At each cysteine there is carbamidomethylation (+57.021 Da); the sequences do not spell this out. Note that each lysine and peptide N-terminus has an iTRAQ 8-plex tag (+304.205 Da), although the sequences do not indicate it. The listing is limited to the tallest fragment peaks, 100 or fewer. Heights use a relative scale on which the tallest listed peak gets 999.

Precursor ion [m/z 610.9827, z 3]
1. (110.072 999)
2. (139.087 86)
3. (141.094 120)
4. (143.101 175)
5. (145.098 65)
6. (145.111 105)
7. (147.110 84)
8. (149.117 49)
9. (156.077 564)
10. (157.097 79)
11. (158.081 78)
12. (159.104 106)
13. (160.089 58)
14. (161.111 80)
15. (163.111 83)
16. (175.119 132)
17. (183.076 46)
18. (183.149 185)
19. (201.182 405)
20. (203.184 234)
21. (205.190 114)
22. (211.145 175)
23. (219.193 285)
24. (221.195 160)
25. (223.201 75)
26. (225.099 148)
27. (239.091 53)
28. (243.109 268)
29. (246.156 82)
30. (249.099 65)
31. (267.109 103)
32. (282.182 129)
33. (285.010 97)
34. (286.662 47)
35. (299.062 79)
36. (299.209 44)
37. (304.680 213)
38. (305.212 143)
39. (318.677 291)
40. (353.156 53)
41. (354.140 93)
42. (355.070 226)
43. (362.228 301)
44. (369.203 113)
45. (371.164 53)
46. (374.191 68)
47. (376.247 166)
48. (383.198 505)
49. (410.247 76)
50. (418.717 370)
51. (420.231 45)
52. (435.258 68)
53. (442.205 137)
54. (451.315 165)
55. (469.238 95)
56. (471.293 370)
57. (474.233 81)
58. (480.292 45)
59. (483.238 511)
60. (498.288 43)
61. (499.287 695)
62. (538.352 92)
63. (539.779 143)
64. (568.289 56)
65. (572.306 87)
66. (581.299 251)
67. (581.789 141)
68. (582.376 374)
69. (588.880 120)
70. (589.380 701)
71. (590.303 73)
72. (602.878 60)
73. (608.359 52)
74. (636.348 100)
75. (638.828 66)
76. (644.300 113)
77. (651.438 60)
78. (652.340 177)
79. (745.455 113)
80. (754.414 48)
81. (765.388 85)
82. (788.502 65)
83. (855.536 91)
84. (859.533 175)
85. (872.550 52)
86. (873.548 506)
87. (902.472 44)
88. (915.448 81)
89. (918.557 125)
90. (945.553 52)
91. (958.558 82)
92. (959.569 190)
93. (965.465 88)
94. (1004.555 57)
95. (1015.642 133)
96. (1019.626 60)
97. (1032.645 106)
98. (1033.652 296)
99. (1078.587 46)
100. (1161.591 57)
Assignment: GHHEAELTPLAQSH (99%)
Chemical formula: C72[13C]7H123N24[15N]O25
Calculated mass: 1829.9327 Da
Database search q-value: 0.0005
Residues whose order the peaks leave open: none
Assignments: 110.072 -> H immonium, 156.077 -> y1, 183.149 -> internal-PL-CO, 211.145 -> internal-PL, 225.099 -> y2-H2O, 243.109 -> y2, 249.099 -> internal-HE-H2O, 267.109 -> internal-HE, 282.182 -> internal-PLA, 305.212 -> whole tag, 318.677 -> b3²⁺, 353.156 -> y3-H2O, 354.140 -> y3-NH3, 362.228 -> b1, 371.164 -> y3, 374.191 -> b4-H2O²⁺, 383.198 -> b4²⁺, 418.717 -> b5²⁺, 442.205 -> y4, 471.293 -> a2, 474.233 -> b6-H2O²⁺, 483.238 -> b6²⁺, 499.287 -> b2, 539.779 -> b7²⁺, 581.299 -> b8-H2O²⁺, 590.303 -> b8²⁺, 608.359 -> a3, 636.348 -> b3, 638.828 -> b9²⁺, 652.340 -> y6, 765.388 -> b4, 965.465 -> b6, 1161.591 -> b8-H2O

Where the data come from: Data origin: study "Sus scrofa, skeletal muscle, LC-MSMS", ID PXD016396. The biological source of the sample is Sus scrofa domesticus. Experimental condition: run type: fraction series; strain: Duroc x Landrace x Large White crossbred; material: longissimus dorsi skeletal muscle; multiplexed diets: control (1.31% lysine), lysine deficiency (0.83% lysine), lysine rescue, pooled reference; fraction: 10. Protease: trypsin. Mass spectrometer: Orbitrap Fusion. Fragmentation method: HCD.